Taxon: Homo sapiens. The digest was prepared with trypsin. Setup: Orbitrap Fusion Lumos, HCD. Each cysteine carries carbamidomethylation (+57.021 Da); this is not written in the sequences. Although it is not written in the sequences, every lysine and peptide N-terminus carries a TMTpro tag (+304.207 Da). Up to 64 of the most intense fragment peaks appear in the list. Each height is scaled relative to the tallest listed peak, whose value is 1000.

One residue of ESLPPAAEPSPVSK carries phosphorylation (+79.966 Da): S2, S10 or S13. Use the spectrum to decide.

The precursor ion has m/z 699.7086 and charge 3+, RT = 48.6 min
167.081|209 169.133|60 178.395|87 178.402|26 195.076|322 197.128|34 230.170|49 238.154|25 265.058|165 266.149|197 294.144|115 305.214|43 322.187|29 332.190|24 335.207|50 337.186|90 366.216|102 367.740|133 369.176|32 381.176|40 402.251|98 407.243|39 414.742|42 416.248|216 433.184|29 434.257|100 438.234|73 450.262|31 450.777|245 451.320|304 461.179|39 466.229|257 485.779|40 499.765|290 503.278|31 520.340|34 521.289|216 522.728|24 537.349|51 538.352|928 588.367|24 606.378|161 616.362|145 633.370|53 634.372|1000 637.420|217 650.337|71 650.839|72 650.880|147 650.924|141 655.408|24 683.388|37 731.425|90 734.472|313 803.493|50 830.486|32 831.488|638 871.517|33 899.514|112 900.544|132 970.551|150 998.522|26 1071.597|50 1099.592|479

The peptide is ESLPPAAEPS[Phospho]PVSK, with the modification on S10. The assignment to S10 agrees with y(2) at 538.352, y(3) at 637.420 and y(4) at 734.472, while the assignment to S13 does not. The ion evidence from y(6)++ at 499.765, b(3) at 634.372 and b(8) at 1099.592 matches a modified S10 and not a modification on S2.

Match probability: 0.99
Explained peaks: 169.133 is internal PV-CO; 197.128 is internal PV; 265.058 is internal PS[Phospho]; 266.149 is internal PPA; 305.214 is intact tag; 337.186 is internal PPAA; 367.740 is y(4)++; 369.176 is internal PAAE; 402.251 is y(5)-H3PO4++; 434.257 is b(1); 450.777 is y(6)-H3PO4++; 451.320 is y(1); 461.179 is internal PS[Phospho]PV; 466.229 is internal PPAAE; 499.765 is y(6)++; 503.278 is b(2)-H2O; 520.340 is y(2)-H2O; 521.289 is b(2); 538.352 is y(2); 606.378 is a(3); 616.362 is b(3)-H2O; 634.372 is b(3); 637.420 is y(3); 683.388 is y(11)-H3PO4++; 731.425 is b(4); 734.472 is y(4); 803.493 is y(5)-H3PO4; 871.517 is a(6); 899.514 is b(6); 900.544 is y(6)-H3PO4; 970.551 is b(7); 998.522 is y(6); 1071.597 is a(8); 1099.592 is b(8)